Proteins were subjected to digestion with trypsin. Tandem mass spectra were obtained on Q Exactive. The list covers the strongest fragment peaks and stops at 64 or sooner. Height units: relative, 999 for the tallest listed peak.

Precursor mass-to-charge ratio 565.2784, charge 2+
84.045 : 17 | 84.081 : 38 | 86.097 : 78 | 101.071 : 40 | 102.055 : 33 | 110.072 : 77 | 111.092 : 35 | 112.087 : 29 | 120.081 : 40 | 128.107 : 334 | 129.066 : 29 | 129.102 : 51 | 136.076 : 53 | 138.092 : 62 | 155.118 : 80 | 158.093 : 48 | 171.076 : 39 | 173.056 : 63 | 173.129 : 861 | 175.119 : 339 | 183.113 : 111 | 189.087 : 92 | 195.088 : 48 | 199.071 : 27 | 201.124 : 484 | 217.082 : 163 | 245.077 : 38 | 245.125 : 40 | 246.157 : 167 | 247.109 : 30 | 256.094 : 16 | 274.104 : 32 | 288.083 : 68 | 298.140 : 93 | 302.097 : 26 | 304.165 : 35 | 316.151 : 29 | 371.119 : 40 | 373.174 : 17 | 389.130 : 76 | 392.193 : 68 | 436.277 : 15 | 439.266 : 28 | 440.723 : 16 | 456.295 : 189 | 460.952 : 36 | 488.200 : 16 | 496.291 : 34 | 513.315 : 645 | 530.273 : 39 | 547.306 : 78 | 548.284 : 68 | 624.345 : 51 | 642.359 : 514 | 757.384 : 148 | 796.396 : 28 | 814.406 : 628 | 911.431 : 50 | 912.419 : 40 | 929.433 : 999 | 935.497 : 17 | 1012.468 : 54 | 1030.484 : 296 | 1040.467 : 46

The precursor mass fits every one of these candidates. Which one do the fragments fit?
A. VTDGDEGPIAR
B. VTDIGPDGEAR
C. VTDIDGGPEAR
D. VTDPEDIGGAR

A, that is, VTDGDEGPIAR. Number of matched b and y ions: 13 for A, 7 for B, 7 for C and 7 for D.

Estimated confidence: 99%
Annotated peaks:
84.045: immonium E-H2O
86.097: immonium L/I
102.055: immonium E
112.087: immonium R-NH3
158.093: y1-NH3
173.056: int DG
173.129: a2
175.119: y1
183.113: b2-H2O
189.087: int TD-CO
199.071: int TD-H2O
201.124: b2
217.082: int TD
245.077: int DE
246.157: y2
256.094: int TDG-H2O
274.104: int TDG
288.083: int DGD
298.140: b3-H2O
302.097: int GDE
316.151: b3
373.174: b4
389.130: int TDGD
439.266: y4-NH3
456.295: y4
488.200: b5
496.291: y5-NH3
513.315: y5
624.345: y6-H2O
642.359: y6
757.384: y7
796.396: y8-H2O
814.406: y8
911.431: y9-H2O
929.433: y9
1012.468: y10-H2O
1030.484: y10